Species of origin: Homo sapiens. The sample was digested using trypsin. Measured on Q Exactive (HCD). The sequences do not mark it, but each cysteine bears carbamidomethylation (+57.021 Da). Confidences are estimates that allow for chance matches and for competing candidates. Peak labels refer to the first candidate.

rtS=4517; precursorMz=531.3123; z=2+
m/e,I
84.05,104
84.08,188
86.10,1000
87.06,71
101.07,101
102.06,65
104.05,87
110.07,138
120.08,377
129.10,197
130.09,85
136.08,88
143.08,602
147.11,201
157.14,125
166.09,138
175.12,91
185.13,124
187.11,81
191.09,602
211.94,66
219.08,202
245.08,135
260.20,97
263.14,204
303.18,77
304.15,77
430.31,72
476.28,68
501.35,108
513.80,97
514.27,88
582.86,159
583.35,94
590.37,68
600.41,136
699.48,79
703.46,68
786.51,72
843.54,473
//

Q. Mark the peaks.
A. K-17 immonium = 84.08, L/I immonium = 86.10, M immonium = 104.05, y1-18 = 129.10, y1-17 = 130.09, y1 = 147.11, SV internal = 187.11, a2 = 191.09, b2 = 219.08, y2 = 260.20, y4 = 430.31, y6 = 600.41, y7 = 699.48, y8 = 786.51, y9 = 843.54

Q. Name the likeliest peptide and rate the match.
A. SMGSVVAGLLK
Posterior probability: 99%

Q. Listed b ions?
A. b2.

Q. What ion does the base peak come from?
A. m/z 86.10 represents L/I immonium, namely the immonium ion of leucine or isoleucine.

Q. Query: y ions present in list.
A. y1, y2, y4, y6, y7, y8 and y9.

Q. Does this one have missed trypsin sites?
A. The peptide contains none.